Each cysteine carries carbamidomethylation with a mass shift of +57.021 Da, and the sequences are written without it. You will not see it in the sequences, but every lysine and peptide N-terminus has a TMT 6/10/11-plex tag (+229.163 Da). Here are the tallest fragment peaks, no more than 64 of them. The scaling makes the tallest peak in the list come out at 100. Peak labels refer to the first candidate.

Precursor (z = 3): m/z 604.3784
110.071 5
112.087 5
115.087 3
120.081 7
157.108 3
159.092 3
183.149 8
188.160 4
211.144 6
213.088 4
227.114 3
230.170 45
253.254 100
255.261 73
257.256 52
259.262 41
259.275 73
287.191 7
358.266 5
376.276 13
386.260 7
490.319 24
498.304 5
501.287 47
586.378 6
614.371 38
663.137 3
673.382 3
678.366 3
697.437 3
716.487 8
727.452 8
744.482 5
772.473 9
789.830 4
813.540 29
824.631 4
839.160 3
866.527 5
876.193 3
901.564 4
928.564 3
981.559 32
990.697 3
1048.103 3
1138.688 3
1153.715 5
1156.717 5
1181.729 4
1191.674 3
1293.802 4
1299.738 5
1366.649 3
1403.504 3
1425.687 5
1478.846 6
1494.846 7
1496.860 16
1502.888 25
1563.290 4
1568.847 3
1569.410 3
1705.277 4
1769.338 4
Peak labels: 376.276 [y1 +K]; 490.319 [y2 +N]; 716.487 [y4 +LL]; 813.540 [y5 +P]; 928.564 [y6 +D]; 287.191 [b1 +G]; 386.260 [b2 +V]; 501.287 [b3 +D]; 614.371 [b4 +L]; 727.452 [b5 +L]; 586.378 [y3-NH3]; 1293.802 [y9-NH3]; 866.527 [b6-NH3]; 981.559 [b7-NH3]; 358.266 [a2]; 498.304 [int DLLR]; 112.087 [Imm-R-NH3]; 230.170 [cleaved tag]
Sequence: GVDLLRDPLLNK
How sure: 99%
Modifications: only the fixed ones
Calculated monoisotopic mass: 1810.1082 Da
Error: +2.8 ppm
Intensity explained: 35%
Bonds covered: 10 of 11
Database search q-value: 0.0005
Taxon: Mytilus galloprovincialis

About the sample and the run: Species sampled: Mytilus galloprovincialis. Experimental condition: run type: fraction series; material: hemocytes; tmt mix: 5 control and 5 Vibrio splendidus infected pools; fraction: high pH fraction 6. The protease here was trypsin. Measurements were performed with LTQ Orbitrap Elite as the instrument.